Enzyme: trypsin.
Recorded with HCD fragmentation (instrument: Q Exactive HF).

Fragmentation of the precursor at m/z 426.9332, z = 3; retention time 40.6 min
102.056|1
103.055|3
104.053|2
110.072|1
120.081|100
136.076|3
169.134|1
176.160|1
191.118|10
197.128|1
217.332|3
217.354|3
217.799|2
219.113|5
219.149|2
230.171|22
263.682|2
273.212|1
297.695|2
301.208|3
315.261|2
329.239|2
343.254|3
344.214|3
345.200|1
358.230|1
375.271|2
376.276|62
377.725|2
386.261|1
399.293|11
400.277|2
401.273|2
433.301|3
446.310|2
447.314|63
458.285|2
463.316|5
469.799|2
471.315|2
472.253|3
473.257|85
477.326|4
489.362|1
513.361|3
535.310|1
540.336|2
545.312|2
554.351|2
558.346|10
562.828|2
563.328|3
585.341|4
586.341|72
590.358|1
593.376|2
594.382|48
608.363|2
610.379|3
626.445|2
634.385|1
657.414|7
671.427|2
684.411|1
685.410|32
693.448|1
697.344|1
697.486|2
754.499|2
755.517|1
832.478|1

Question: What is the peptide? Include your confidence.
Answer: [+229.1629]-AGDLVFAK[+229.1629] [99%]

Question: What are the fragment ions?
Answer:
immonium F: 120.081
b3: 473.257
b4: 586.341
y2: 447.314
y1: 376.276
y3: 594.382
b5: 685.410
whole tag: 230.171
a4: 558.346
int FA-CO: 191.118
a5: 657.414
int FA: 219.113
b1: 301.208
y3++: 297.695
b6: 832.478
y4: 693.448
b2: 358.230
a1: 273.212